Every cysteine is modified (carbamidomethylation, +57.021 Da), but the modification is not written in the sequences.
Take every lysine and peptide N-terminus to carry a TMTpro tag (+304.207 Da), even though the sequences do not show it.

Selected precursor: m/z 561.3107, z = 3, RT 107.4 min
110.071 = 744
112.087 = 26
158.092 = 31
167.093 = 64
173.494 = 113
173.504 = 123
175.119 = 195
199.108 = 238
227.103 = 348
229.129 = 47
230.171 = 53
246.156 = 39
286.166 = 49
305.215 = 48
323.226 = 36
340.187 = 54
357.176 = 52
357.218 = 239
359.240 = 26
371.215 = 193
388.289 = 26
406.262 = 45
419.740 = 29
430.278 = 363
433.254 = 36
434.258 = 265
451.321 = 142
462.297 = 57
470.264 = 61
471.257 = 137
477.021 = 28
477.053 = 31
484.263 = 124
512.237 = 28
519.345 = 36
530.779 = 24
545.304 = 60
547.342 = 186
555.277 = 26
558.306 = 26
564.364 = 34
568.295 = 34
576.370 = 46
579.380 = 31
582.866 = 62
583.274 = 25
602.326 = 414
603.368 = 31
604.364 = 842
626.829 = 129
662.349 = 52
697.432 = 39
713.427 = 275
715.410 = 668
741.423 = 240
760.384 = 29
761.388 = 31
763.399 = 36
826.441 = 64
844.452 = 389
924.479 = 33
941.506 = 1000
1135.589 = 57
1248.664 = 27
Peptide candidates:
1. ELGHPEIGDAIAR | 99%
PTMs: only the fixed ones | Formula: C67[13C]7H121N19[15N]2O23 | Monoisotopic mass: 1680.9120 Da | Error: -1.0 ppm | Matched intensity: 84% | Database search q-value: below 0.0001 | Observed mass: 1680.910 Da | Residues the ladder does not order: none
Assignments:
941.51: y9
604.36: b3
110.07: H immonium
715.41: y7
602.33: y6
844.45: y8
430.28: y4
227.10: internal PE
713.43: a4
434.26: b1
741.42: b4
199.11: internal PE-28
175.12: y1
371.22: b4^2
547.34: b2
471.26: y9^2
626.83: b9^2
484.26: b6^2
826.44: y8-18
545.30: y5
1135.59: y11
340.19: internal PEI
357.18: internal IGDA
662.35: b10^2
305.22: tag ion
229.13: y2-17
576.37: a3
406.26: a1
246.16: y2
519.35: a2
568.30: y11^2
924.48: y9-17
158.09: y1-17
419.74: b5^2
512.24: internal PEIGD
1248.66: y12
112.09: R-17 immonium
359.24: y3
583.27: internal PEIGDA
530.78: y10-18^2

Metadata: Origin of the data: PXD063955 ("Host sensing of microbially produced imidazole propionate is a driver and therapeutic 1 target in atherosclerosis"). Derived from Mus musculus. Protein digestion was performed with trypsin. Instrument = Orbitrap Fusion; fragmentation = HCD.